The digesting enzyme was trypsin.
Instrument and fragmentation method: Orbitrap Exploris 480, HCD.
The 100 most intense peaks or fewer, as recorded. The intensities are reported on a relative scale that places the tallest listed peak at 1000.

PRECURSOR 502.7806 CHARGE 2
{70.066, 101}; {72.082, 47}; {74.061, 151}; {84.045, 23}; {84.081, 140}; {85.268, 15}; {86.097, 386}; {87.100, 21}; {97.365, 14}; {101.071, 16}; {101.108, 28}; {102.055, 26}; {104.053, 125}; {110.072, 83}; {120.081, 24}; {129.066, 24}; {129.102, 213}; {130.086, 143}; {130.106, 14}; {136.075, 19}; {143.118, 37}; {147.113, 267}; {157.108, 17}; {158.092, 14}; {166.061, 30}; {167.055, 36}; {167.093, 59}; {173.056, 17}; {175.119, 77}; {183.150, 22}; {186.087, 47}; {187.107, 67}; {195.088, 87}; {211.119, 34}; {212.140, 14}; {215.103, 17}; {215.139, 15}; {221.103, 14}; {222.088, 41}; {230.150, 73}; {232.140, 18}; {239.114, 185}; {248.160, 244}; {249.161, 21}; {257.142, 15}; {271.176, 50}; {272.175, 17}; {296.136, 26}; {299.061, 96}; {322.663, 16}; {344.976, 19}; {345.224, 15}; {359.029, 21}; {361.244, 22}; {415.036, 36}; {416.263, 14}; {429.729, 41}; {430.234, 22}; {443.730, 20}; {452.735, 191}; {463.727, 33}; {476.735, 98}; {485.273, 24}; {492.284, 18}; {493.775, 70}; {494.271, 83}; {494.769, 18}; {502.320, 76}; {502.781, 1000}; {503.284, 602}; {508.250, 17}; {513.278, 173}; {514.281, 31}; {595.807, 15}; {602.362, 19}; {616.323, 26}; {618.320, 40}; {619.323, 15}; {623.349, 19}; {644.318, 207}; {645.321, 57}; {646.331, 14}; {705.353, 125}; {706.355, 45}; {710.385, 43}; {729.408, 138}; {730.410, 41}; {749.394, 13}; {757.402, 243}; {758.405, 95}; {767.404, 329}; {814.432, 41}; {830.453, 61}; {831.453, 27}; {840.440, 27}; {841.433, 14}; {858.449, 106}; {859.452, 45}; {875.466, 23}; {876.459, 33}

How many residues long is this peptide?
A total of 8 residues.

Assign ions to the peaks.
74.061 imm(T), 84.045 imm(E-H2O), 84.081 imm(K-NH3), 86.097 imm(L/I), 87.100 imm(L/I) isotope, 101.108 imm(K), 102.055 imm(E), 104.053 imm(M), 129.102 y(1)-H2O, 130.086 y(1)-NH3, 130.106 y(1)-H2O isotope, 147.113 y(1), 215.139 int(LT), 230.150 y(2)-H2O, 248.160 y(2), 249.161 y(2) isotope, 257.142 b(4)++, 322.663 b(5)++, 361.244 y(3), 429.729 b(7)++, 430.234 b(7)++ isotope, 492.284 y(4), 493.775 precursor-H2O++, 494.271 precursor-NH3++, 494.769 precursor-NH3++ isotope, 502.781 precursor++, 503.284 precursor++ isotope, 513.278 b(4), 514.281 b(4) isotope, 616.323 a(5), 644.318 b(5), 645.321 b(5) isotope, 729.408 a(6), 730.410 a(6) isotope, 757.402 b(6), 758.405 b(6) isotope, 830.453 a(7), 831.453 a(7) isotope, 840.440 b(7)-H2O, 858.449 b(7), 859.452 b(7) isotope

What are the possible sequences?
RLNEMLTK
Estimated confidence: very strong, 99%
Close rivals: nothing close
Another precursor seems to contribute: THGSSLFTR (2+), giving 175.119 y(1), 239.114 b(2), 296.136 b(3), 623.349 y(5), 710.385 y(6), 767.404 y(7)